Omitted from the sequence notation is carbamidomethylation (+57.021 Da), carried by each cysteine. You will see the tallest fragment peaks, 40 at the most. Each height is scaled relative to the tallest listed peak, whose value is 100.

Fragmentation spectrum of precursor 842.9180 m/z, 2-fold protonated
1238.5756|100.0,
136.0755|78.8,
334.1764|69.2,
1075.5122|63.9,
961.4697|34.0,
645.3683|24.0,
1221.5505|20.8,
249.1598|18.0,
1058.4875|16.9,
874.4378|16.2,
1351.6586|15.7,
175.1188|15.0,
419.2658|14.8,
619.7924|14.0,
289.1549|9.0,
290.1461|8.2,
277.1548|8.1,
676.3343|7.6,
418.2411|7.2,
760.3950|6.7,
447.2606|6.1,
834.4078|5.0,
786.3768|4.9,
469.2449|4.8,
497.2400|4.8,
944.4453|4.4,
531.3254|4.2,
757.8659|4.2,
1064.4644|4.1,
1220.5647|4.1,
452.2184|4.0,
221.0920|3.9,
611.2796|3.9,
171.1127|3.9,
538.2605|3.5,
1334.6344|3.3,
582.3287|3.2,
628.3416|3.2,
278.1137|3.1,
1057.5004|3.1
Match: LGYIYNSNDNLKDR - 0.99
Modifications: none
Share of listed intensity explained: 96%
Backbone bonds with an ion: 13 of 13
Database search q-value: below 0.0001
Order taken from the database: none
Identified fragments:
175.12,y1
290.15,y2
418.24,y3
531.33,y4
645.37,y5
760.40,y6
874.44,y7
961.47,y8
1075.51,y9
538.26,y9²⁺
1238.58,y10
619.79,y10²⁺
1351.66,y11
676.33,y11²⁺
757.87,y12²⁺
786.38,y13²⁺
171.11,b2
334.18,b3
447.26,b4
628.34,y5-NH3
944.45,y8-NH3
1057.50,y9-H2O
1058.49,y9-NH3
1220.56,y10-H2O
1221.55,y10-NH3
611.28,y10-NH3²⁺
1334.63,y11-NH3
419.27,a4
834.41,prec-NH3²⁺
221.09,internal GY
249.16,internal YI-CO
277.15,internal YI
278.11,internal YN
497.24,internal GYIY
136.08,immonium Y

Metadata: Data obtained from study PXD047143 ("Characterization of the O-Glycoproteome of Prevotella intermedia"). The specimen is from Prevotella intermedia ATCC 25611 = DSM 20706. Digestion protease: trypsin. The measurements were made on Orbitrap Fusion Lumos.